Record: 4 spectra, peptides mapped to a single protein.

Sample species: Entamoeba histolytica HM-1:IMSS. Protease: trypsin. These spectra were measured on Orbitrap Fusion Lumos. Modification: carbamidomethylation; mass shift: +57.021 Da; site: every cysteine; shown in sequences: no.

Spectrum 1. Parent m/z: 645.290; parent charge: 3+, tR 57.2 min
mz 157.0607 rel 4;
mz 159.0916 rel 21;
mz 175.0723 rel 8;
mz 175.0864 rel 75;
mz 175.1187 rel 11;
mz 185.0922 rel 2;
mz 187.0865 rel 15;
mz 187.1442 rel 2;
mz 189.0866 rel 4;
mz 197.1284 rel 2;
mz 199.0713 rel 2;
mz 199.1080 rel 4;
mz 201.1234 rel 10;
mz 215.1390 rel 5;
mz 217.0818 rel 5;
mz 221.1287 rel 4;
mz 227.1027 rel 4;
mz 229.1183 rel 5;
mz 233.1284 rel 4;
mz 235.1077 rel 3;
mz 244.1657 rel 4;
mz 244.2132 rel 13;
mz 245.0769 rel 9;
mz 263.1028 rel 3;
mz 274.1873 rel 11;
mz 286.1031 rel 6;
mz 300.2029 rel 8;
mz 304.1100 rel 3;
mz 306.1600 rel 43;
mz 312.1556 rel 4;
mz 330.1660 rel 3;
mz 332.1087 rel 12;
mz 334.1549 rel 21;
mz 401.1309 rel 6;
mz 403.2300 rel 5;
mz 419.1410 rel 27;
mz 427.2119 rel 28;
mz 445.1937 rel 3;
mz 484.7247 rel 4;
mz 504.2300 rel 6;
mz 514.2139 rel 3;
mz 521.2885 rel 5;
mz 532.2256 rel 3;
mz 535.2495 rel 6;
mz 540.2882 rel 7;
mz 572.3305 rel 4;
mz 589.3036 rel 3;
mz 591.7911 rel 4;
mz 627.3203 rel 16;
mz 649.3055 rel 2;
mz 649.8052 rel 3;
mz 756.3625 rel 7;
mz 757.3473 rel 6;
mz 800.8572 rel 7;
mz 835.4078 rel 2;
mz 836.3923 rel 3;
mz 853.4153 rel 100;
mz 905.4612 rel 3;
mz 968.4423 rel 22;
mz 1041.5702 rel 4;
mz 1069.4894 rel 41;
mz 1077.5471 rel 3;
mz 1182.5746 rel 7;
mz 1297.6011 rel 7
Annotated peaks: 175.1187 = y(1) | 274.1873 = y(2) | 403.2300 = y(3) | 540.2882 = y(4) | 627.3203 = y(5) | 756.3625 = y(6) | 853.4153 = y(7) | 427.2119 = y(7)(2+) | 968.4423 = y(8) | 484.7247 = y(8)(2+) | 1069.4894 = y(9) | 535.2495 = y(9)(2+) | 1182.5746 = y(10) | 591.7911 = y(10)(2+) | 1297.6011 = y(11) | 649.3055 = y(11)(2+) | 757.3473 = y(13)(2+) | 800.8572 = y(14)(2+) | 334.1549 = b(2) | 835.4078 = y(7)-H2O | 836.3923 = y(7)-NH3 | 306.1600 = a(2) | 157.0607 = int. SS-H2O | 175.0723 = int. SS | 187.1442 = int. IT-CO | 189.0866 = int. SE-CO | 197.1284 = int. IT-H2O | 199.0713 = int. SE-H2O | 199.1080 = int. PE-CO | 201.1234 = int. DI-CO | 215.1390 = int. IT | 217.0818 = int. SE | 227.1027 = int. PE | 229.1183 = int. DI | 245.0769 = int. ED | 312.1556 = int. DIT-H2O | 330.1660 = int. DIT | 332.1087 = int. SED | 419.1410 = int. SSED | 445.1937 = int. SEDI | 159.0916 = immonium W | 649.8052 = y(11)(2+) 13C
Rank 1: FWSSEDITDPESHEVR
Probability: 0.99

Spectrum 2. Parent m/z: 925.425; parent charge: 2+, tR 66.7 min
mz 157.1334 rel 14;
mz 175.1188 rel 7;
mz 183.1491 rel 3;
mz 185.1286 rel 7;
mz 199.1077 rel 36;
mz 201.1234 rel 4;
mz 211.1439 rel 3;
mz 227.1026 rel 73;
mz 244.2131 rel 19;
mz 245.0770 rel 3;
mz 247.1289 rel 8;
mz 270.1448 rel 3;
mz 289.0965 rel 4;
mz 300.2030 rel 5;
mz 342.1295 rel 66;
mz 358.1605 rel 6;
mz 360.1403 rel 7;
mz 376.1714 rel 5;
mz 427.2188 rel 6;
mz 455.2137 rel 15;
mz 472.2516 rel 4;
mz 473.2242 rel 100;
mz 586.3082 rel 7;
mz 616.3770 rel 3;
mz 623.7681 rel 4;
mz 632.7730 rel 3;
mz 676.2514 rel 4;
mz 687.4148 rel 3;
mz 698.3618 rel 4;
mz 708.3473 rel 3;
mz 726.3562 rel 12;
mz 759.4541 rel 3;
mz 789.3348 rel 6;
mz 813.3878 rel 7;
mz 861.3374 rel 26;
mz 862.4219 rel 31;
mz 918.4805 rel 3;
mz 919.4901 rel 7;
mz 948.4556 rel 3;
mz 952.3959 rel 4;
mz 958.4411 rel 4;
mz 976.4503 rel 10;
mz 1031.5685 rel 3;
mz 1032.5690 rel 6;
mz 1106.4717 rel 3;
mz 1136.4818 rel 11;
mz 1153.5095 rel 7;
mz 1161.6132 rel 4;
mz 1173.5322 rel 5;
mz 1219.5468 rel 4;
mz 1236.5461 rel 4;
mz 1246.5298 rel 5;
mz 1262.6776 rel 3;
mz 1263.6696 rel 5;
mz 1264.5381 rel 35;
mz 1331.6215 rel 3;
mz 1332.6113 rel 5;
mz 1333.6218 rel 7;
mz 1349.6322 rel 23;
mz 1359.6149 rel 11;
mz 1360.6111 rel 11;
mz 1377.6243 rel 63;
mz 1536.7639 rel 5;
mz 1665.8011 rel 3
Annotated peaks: 247.1289 = y(2) | 376.1714 = y(3) | 473.2242 = y(4) | 586.3082 = y(5) | 726.3562 = b(7) | 813.3878 = b(8) | 976.4503 = b(9) | 1136.4818 = b(10) | 1264.5381 = b(11) | 632.7730 = b(11)(2+) | 1377.6243 = b(12) | 358.1605 = y(3)-H2O | 455.2137 = y(4)-H2O | 1106.4717 = y(9)-H2O | 708.3473 = b(7)-H2O | 958.4411 = b(9)-H2O | 1246.5298 = b(11)-H2O | 623.7681 = b(11)-H2O(2+) | 1359.6149 = b(12)-H2O | 698.3618 = a(7) | 948.4556 = a(9) | 1236.5461 = a(11) | 1349.6322 = a(12) | 183.1491 = int. PL-CO | 199.1077 = int. PE-CO | 211.1439 = int. PL | 227.1026 = int. PE | 245.0770 = int. ED | 289.0965 = int. CQ | 342.1295 = int. PED | 1360.6111 = b(12)-H2O 13C
Rank 1: GTGPLYHSYCQLPEDI
Probability: 0.99
Further peaks fit a co-eluting peptide: AIEGESTELCAASLLQR (2+, m/z 924.46): 175.1188 = y(1) | 185.1286 = b(2) | 616.3770 = y(5) | 687.4148 = y(6) | 918.4805 = y(8) | 1031.5685 = y(9)

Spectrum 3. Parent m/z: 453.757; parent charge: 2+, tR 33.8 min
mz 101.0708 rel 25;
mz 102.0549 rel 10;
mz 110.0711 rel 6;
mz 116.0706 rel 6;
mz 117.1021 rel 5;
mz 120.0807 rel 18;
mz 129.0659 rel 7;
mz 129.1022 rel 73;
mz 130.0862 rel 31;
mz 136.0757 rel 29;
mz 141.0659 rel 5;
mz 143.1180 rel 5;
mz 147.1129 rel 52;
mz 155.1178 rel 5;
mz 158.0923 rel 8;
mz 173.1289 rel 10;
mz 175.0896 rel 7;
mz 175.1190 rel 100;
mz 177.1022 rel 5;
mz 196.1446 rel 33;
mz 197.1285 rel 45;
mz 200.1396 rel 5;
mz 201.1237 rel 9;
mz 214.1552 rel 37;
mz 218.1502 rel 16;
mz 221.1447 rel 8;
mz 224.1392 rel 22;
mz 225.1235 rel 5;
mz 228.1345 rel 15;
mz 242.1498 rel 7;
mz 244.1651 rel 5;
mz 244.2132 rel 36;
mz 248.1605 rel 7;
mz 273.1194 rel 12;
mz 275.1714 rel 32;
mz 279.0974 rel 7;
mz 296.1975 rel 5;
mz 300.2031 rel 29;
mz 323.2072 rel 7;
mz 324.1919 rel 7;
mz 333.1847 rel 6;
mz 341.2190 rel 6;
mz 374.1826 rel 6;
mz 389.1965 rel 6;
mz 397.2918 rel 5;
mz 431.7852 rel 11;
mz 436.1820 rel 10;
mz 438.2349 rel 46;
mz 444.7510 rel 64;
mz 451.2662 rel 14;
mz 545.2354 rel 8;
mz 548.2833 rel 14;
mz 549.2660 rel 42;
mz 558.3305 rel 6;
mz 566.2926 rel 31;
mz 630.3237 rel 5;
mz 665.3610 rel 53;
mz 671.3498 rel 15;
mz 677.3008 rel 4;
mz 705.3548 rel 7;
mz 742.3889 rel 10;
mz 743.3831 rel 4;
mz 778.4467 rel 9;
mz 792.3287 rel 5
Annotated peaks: 147.1129 = y(1) | 218.1502 = y(2) | 275.1714 = y(3) | 438.2349 = y(4) | 566.2926 = y(5) | 665.3610 = y(6) | 333.1847 = y(6)(2+) | 778.4467 = y(7) | 242.1498 = b(2) | 341.2190 = b(3) | 129.1022 = y(1)-H2O | 130.0862 = y(1)-NH3 | 200.1396 = y(2)-H2O | 201.1237 = y(2)-NH3 | 549.2660 = y(5)-NH3 | 224.1392 = b(2)-H2O | 225.1235 = b(2)-NH3 | 323.2072 = b(3)-H2O | 324.1919 = b(3)-NH3 | 451.2662 = b(4)-H2O | 671.3498 = b(6)-H2O | 742.3889 = b(7)-H2O | 101.0708 = a(1) | 214.1552 = a(2) | 444.7510 = p-H2O(2+) | 129.0659 = int. GA | 228.1345 = int. VQ | 136.0757 = immonium Y
Rank 1: QLVQYGAK
Probability: 0.99

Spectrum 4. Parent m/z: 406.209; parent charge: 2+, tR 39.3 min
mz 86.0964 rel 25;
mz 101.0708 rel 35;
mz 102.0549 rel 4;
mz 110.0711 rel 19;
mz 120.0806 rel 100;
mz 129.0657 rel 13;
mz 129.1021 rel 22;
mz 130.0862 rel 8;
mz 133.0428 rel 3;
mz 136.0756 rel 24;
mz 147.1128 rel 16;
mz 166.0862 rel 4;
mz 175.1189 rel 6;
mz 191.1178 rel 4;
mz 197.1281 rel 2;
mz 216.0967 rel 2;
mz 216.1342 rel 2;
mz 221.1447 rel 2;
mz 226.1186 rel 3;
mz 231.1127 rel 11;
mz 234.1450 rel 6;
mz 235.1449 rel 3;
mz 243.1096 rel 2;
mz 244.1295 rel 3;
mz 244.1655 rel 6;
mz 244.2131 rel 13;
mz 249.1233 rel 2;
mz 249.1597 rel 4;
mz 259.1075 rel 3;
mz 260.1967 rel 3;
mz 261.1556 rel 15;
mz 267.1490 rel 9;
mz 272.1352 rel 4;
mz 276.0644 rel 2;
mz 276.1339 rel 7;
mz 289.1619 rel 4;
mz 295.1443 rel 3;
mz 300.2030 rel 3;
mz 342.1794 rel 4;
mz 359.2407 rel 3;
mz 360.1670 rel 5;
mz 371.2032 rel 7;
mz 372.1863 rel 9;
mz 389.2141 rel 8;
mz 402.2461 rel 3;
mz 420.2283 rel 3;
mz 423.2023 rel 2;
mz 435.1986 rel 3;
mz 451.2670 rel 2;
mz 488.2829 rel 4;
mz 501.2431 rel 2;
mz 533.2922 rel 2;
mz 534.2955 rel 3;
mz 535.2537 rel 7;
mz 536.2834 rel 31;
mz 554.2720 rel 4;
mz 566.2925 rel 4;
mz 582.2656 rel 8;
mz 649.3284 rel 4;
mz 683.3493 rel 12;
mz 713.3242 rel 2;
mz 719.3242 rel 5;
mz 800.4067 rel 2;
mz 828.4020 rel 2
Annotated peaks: 147.1128 = y(1) | 261.1556 = y(2) | 389.2141 = y(3) | 536.2834 = y(4) | 683.3493 = y(5) | 342.1794 = y(5)(2+) | 129.0657 = b(2) | 276.1339 = b(3) | 423.2023 = b(4) | 129.1021 = y(1)-H2O | 130.0862 = y(1)-NH3 | 244.1295 = y(2)-NH3 | 371.2032 = y(3)-H2O | 372.1863 = y(3)-NH3 | 101.0708 = a(2) | 243.1096 = int. QN | 267.1490 = int. FF-CO | 295.1443 = int. FF | 120.0806 = immonium F
Rank 1: GAFFQNK
Probability: 0.99

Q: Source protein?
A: Beta-hexosaminidase subunit beta (HEXB, Q86M34).

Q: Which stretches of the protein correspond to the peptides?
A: GAFFQNK (245-251), QLVQYGAK (260-267), FWSSEDITDPESHEVR (519-534), GTGPLYHSYCQLPEDI (550-565).

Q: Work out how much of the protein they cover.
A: They account for 47 of the protein's 565 residues (8%).